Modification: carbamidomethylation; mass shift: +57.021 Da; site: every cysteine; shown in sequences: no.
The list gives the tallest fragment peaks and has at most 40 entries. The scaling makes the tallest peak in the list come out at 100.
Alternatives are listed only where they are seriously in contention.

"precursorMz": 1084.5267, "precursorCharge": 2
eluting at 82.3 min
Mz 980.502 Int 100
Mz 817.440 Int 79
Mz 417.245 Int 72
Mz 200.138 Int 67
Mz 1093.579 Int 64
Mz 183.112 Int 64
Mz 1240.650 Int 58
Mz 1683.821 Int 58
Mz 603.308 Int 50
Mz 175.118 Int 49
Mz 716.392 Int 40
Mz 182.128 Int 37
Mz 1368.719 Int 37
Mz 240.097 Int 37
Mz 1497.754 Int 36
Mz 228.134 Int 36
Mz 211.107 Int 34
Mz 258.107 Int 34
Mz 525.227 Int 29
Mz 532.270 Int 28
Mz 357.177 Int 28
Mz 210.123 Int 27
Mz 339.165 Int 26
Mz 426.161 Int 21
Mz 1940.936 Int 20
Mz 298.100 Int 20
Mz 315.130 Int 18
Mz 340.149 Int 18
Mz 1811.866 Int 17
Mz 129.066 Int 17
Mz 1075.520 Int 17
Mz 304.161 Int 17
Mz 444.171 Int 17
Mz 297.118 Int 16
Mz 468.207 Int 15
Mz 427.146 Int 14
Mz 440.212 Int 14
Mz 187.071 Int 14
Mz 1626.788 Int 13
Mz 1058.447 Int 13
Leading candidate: QVEQGEEQFLYTLADLER
Posterior probability: 0.99
Modified residues: none; Elemental formula: C95H146N24O34; Precursor mass error: -2.1 ppm; Observed mass: 2167.039 Da; Residues the ladder does not order: Q1-V2
Peaks accounted for:
ion	m/z
y1	175.118
int GE	187.071
a2	200.138
b2-H2O	210.123
b2-NH3	211.107
b2	228.134
int EQ-H2O	240.097
int EQ	258.107
int EQG-H2O	297.118
y2	304.161
int EQG	315.130
b3-H2O	339.165
b3-NH3	340.149
b3	357.177
y3	417.245
int EQGE	444.171
b4-NH3	468.207
b5-NH3	525.227
y4	532.270
y5	603.308
y6	716.392
y7	817.440
y8	980.502
b9-NH3	1058.447
parent-H2O(2+)	1075.520
y9	1093.579
y10	1240.650
y11	1368.719
y12	1497.754
y13	1626.788
y14	1683.821
y15	1811.866
y16	1940.936

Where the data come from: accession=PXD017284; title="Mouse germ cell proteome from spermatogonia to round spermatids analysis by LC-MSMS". Derived from Mus musculus. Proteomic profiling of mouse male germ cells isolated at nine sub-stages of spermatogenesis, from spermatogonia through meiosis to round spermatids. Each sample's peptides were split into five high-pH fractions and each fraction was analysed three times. Sample conditions: material: male germ cells; fraction: fraction 1. Protease: trypsin. Fragment spectra were generated by HCD and measured on Q Exactive HF.